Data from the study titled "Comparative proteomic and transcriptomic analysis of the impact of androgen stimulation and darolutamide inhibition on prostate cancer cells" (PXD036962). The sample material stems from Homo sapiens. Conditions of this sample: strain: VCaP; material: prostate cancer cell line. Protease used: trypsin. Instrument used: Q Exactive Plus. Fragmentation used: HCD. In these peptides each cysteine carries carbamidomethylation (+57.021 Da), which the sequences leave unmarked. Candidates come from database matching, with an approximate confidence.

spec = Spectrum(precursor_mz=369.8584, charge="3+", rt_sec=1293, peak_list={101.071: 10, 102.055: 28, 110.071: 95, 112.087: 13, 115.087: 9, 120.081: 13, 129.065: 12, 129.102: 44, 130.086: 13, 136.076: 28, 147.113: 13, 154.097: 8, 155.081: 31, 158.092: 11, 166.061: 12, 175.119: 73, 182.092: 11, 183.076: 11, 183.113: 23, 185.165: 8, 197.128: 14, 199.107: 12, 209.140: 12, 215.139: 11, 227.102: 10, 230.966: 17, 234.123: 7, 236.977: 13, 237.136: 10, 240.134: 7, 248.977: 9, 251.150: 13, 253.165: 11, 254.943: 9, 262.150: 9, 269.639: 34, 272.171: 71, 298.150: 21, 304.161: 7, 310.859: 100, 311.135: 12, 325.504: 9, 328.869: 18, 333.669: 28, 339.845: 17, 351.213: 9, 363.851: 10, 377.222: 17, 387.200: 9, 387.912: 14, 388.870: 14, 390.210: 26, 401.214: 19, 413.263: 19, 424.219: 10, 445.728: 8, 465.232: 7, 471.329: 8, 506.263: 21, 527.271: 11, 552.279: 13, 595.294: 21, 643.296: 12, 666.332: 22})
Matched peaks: 175.119 is y1; 272.171 is y2; 401.214 is y3; 269.639 is y4++; 595.294 is y5; 298.150 is y5++; 666.332 is y6; 333.669 is y6++; 390.210 is y7++; 158.092 is y1-NH3; 445.728 is y8-H2O++; 182.092 is b2-H2O; 183.076 is b2-NH3; 311.135 is b3-H2O; 424.219 is b4-H2O; 552.279 is b6-H2O; 101.071 is a1; 363.851 is prec-H2O+++; 129.065 is AG internal; 199.107 is EP-CO internal; 227.102 is EP internal; 102.055 is Imm-E; 110.071 is Imm-H; 112.087 is Imm-R-NH3
Suggested sequence: QAEIAGHEPR
Probability correct: 0.99
Runners-up: none
Molecular formula: C46H74N16O16
Calculated mass: 1106.5469 Da
Precursor mass error: +5.9 ppm
Bonds covered: 7 of 9
Source protein: Spectrin alpha chain, non-erythrocytic 1 (SPTAN1, Q13813)
Protein positions: 830-839
Observed mass: 1106.553 Da
Stretches of unproven order: Q1-E3